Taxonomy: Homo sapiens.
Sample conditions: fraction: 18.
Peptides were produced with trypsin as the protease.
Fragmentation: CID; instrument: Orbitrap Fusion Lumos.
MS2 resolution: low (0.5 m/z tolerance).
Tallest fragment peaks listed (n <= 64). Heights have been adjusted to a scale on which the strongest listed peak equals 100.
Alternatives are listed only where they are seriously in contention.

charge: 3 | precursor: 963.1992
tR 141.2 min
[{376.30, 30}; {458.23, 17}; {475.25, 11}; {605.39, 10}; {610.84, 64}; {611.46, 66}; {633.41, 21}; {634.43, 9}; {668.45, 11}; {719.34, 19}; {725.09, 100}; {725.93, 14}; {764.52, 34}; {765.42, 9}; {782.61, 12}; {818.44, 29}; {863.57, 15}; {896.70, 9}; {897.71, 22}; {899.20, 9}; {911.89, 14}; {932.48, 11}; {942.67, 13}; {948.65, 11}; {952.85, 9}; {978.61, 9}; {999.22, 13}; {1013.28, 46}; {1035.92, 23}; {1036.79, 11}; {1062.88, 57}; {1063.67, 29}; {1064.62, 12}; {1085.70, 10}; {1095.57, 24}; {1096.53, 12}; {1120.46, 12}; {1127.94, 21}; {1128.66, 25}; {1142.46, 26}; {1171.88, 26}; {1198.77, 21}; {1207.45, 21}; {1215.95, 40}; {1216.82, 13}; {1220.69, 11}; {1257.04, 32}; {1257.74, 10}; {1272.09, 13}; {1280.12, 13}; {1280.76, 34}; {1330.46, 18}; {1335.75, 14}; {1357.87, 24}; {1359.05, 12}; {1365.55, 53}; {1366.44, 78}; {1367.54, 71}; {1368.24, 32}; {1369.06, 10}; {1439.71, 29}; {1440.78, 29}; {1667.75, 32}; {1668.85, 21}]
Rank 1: [+229.1629]-VEFNVNYTQDLDK[+229.1629]VMSAVK[+229.1629] (almost certain)
Chemical formula: C121[13C]12H214N27[15N]3O38S; Theoretical neutral mass: 2886.5770 Da; Precursor mass error: -0.4 ppm; Bond coverage: 17 of 18; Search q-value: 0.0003; Stretches of unproven order: T8-Q9
Fragment matches: 376.30 y1; 458.23 b2; 475.25 y2; 605.39 b3; 610.84 y7^2; 633.41 y4; 634.43 y4 iso1; 668.45 y8^2; 719.34 b4; 725.09 y9^2; 764.52 y5; 765.42 y5 iso1; 782.61 y10^2; 818.44 b5; 863.57 y6; 932.48 b6; 978.61 y13^2; 1013.28 b13^2; 1035.92 y14^2; 1062.88 b14^2; 1095.57 b7; 1096.53 b7 iso1; 1142.46 y16^2; 1171.88 b16^2; 1215.95 y17^2; 1220.69 y7; 1257.04 b18^2; 1280.12 y18^2; 1335.75 y8; 1439.71 b10; 1440.78 b10 iso1; 1667.75 b12; 1668.85 b12 iso1